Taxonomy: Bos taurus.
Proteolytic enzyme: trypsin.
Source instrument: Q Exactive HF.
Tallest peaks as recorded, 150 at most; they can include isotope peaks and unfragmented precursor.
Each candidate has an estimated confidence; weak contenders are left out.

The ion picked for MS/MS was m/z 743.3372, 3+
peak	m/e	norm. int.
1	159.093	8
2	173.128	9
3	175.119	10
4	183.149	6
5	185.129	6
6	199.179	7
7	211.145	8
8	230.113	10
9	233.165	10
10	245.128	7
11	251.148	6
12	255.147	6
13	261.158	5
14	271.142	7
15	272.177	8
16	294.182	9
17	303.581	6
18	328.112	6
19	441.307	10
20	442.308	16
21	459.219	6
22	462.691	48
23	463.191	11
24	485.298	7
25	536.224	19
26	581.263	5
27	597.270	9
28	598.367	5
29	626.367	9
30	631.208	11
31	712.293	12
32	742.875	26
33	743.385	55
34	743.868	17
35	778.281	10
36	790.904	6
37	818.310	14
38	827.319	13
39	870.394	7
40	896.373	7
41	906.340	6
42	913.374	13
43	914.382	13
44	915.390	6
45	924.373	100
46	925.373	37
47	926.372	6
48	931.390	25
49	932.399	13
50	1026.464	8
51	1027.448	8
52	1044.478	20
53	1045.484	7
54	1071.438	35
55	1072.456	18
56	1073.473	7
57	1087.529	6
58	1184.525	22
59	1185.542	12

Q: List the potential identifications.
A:
1) TSGNVEDDLIIFPDDC[Propionamide]EFK: 0.99

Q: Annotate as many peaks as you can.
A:
924.373,y7
462.691,y7 2+
925.373,y7 13C
1071.438,y8
931.390,b9
1184.525,y9
1044.478,b10
536.224,y8 2+
818.310,b8
932.399,b9 13C
913.374,b9-H2O
914.382,b9-H2O 13C
827.319,y6
712.293,y5
463.191,y7 2+ 13C
233.165,internal-IF-CO
597.270,y4
294.182,y2
1026.464,b10-H2O
1027.448,b10-NH3
245.128,internal-FP
1045.484,b10 13C
926.372,y7 13C2
915.390,b9-H2O 13C2
328.112,internal-PDD
459.219,b5
261.158,internal-IF

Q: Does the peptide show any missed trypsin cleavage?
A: Zero.

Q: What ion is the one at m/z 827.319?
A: m/z 827.319: y6, the last 6 residues (DDCEFK), charge 1+.

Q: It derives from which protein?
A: Proteasomal ubiquitin receptor ADRM1 (ADRM1, A1L5A6), residues 65 to 83.

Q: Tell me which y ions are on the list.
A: y2, y4, y5, y6, y7, y8 and y9.